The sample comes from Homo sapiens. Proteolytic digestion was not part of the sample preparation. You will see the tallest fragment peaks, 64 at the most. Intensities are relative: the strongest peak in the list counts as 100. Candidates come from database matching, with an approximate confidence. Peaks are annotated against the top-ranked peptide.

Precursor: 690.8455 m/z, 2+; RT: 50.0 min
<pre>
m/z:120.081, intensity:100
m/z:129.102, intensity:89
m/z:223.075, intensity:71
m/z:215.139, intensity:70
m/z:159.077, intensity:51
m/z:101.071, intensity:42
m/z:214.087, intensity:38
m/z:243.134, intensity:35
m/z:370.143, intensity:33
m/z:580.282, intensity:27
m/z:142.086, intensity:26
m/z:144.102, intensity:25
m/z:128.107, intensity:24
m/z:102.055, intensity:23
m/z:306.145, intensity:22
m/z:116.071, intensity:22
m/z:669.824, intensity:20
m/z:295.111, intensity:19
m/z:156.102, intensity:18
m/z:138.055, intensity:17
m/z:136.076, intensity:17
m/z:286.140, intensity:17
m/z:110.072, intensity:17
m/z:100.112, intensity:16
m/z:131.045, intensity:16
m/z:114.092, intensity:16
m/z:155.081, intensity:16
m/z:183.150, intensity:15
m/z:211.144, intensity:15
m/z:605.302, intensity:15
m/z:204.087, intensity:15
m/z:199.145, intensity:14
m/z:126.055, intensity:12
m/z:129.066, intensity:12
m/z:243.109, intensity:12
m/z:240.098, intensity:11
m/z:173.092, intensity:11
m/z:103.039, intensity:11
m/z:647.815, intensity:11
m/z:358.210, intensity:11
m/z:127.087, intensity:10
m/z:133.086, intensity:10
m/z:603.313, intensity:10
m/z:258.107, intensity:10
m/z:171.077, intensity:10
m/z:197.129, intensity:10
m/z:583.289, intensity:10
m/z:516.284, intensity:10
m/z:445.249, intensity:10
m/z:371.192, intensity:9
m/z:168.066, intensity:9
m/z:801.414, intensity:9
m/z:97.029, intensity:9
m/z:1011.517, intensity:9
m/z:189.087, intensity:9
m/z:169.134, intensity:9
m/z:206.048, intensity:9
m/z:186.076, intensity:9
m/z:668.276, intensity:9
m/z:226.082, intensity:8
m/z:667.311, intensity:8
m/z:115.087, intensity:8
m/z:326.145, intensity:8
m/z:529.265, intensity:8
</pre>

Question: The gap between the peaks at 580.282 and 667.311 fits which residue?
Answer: Gap of 87.029 observed, consistent with residue mass 87.032 for serine (S).

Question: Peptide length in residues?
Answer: It has 12 residues.

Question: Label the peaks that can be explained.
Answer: 101.071: immonium Q, 102.055: immonium E, 120.081: immonium F, 159.077: y(2)-CH4SO, 215.139: a(2), 223.075: y(2), 243.134: b(2), 306.145: y(3)-CH4SO, 358.210: internal-PLF, 370.143: y(3), 371.192: b(3), 516.284: y(5)-CH4SO, 580.282: y(5), 603.313: y(6)-CH4SO, 667.311: y(6), 801.414: b(7)

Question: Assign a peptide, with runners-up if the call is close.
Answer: IEQNTKSPLFM(+15.99)G
Posterior probability: 99%
Next best: none in contention